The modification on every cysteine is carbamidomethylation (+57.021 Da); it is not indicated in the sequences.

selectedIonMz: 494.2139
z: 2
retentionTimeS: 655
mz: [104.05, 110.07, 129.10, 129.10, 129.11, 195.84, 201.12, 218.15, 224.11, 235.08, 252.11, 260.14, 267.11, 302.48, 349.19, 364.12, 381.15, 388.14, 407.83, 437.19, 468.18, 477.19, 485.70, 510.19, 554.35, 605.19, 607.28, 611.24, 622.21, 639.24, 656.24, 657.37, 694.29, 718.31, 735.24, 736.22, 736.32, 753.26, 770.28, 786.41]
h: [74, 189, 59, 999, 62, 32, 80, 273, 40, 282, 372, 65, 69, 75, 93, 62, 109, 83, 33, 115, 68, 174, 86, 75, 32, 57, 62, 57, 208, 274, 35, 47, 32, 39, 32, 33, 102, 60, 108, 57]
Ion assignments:
imm M 104.05
imm H 110.07
y2-NH3 201.12
y2 218.15
a2 224.11
b2-NH3 235.08
b2 252.11
int(MK) 260.14
int(HE) 267.11
y3 349.19
b3-NH3 364.12
b3 381.15
int(EEE) 388.14
y7^2+ 437.19
prec-NH3^2+ 485.70
b4 510.19
y5 607.28
a5 611.24
b5-NH3 622.21
b5 639.24
y6-H2O 718.31
y6 736.32
b6-NH3 753.26
b6 770.28
Sequences that fit:
1. NHEEEMKA	99%
Modified residues: none
Monoisotopic mass: 986.4127 Da
Neutral mass: 986.413 Da
Termini: one end was not made by the enzyme

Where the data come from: The sample was taken from Homo sapiens. Experimental condition: material: skin epidermis. The peptides result from digestion with trypsin. Tandem mass spectra were obtained on Q Exactive by means of HCD fragmentation.